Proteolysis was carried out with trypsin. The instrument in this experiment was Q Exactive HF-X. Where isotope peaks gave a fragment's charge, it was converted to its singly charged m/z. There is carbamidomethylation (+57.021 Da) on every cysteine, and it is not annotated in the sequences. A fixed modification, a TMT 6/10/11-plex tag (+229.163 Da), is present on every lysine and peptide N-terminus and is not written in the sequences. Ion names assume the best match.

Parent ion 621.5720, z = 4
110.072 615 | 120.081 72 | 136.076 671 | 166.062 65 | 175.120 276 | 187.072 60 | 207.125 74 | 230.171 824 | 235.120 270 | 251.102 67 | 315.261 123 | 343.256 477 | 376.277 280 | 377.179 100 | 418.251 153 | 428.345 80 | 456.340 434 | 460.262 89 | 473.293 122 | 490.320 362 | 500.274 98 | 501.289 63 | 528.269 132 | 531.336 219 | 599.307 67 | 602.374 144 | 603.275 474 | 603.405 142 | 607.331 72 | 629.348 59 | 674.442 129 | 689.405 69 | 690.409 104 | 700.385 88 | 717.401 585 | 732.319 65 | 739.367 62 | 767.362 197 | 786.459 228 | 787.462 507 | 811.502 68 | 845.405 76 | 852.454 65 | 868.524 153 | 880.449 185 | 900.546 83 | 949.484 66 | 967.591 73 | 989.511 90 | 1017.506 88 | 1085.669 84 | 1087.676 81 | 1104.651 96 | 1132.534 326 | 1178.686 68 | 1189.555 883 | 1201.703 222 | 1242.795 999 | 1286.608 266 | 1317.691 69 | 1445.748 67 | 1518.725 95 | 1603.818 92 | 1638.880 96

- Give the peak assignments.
  imm. Y at 136.076, y1 at 175.120, whole tag at 230.171, y3 at 377.179, b2 at 418.251, b3 at 531.336, b4 at 602.374, y5 at 603.275, a5 at 689.405, b5 at 717.401, y6 at 732.319, y7 at 845.405, b7-H2O at 949.484, y9 at 1317.691, y10 at 1445.748, y12 at 1603.818, b11 at 1638.880

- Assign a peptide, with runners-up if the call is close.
  #1 STLADYSAQKDLEPESDR, 99%

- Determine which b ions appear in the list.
  b2, b3, b4, b5 and b11.

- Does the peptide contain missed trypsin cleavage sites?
  Missed sites: 1, after K10.

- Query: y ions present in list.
  y1, y3, y5, y6, y7, y9, y10 and y12.